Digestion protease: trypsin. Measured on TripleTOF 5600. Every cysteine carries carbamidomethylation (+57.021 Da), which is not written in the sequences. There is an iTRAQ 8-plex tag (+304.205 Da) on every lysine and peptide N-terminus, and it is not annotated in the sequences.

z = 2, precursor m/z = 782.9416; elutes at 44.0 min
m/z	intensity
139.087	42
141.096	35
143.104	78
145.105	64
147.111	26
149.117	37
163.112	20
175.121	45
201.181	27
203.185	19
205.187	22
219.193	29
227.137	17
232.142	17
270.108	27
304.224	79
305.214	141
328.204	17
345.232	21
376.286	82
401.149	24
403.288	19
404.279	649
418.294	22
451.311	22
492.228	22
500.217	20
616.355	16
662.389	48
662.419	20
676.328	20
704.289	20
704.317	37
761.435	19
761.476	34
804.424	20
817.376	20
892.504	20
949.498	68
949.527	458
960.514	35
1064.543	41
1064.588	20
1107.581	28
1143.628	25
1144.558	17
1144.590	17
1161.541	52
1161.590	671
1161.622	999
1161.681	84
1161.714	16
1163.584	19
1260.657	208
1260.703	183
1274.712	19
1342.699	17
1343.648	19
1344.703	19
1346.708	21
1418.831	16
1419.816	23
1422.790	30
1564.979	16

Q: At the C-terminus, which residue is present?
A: R (arginine).

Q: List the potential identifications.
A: VPDGMVGFIIGR
ID confidence: 99%
Next best: none found

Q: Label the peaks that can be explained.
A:
175.121 → y1
232.142 → y2
270.108 → int PDG
305.214 → whole tag
328.204 → y3-NH3
376.286 → a1
401.149 → int PDGM
404.279 → b1
500.217 → int PDGMV
616.355 → b3
662.389 → y6
761.476 → y7
804.424 → b5
892.504 → y8
949.527 → y9
960.514 → b7
1064.543 → y10
1107.581 → b8
1144.590 → y11-NH3
1161.622 → y11